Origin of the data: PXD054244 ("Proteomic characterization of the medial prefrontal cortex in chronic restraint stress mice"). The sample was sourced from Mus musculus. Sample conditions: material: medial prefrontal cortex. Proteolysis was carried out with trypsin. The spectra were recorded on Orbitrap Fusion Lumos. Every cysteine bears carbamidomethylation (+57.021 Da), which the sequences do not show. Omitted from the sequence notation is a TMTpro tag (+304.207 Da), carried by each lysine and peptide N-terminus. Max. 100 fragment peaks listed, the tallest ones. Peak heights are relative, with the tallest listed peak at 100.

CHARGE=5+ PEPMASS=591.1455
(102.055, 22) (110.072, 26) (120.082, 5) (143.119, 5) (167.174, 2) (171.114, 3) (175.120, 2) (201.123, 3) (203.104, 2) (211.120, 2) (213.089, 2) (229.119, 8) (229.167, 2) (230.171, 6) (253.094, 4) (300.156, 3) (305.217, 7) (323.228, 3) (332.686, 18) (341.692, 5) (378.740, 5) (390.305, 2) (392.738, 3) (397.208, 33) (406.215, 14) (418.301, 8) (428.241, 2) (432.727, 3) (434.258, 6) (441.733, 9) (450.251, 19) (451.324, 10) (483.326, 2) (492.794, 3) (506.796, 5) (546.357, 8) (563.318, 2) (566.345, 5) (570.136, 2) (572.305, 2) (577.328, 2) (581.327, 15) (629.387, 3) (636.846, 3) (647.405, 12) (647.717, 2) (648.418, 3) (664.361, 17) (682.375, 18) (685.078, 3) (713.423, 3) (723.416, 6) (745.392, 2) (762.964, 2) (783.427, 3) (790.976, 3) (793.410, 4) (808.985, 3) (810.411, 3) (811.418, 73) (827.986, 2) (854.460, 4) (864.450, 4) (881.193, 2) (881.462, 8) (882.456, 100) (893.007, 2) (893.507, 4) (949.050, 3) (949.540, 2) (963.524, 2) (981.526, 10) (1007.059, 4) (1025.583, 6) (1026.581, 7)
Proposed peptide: LQTHDIMEVPTRLDKDK
Est. probability: 99%
Modifications: only the fixed ones; Mass error: +6.1 ppm; Intensity explained: 42%; Bonds covered: 10 of 16; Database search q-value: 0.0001; From protein: WASH complex subunit 5 (Washc5, Q8C2E7); Protein's organism: Mus musculus; Precursor neutral mass: 2950.691 Da; Residues the ladder does not order: E8-V9, P10-K15
Fragment assignments: 451.324 y1, 566.345 y2, 790.976 y8 2+, 685.078 y12 3+, 723.416 y13 3+, 418.301 b1, 546.357 b2, 647.405 b3, 392.738 b4 2+, 450.251 b5 2+, 506.796 b6 2+, 572.305 b7 2+, 629.387 b3-H2O, 882.456 b5-NH3, 441.733 b5-NH3 2+, 854.460 b12-H2O 2+, 390.305 a1, 102.055 immonium E, 110.072 immonium H, 305.217 whole tag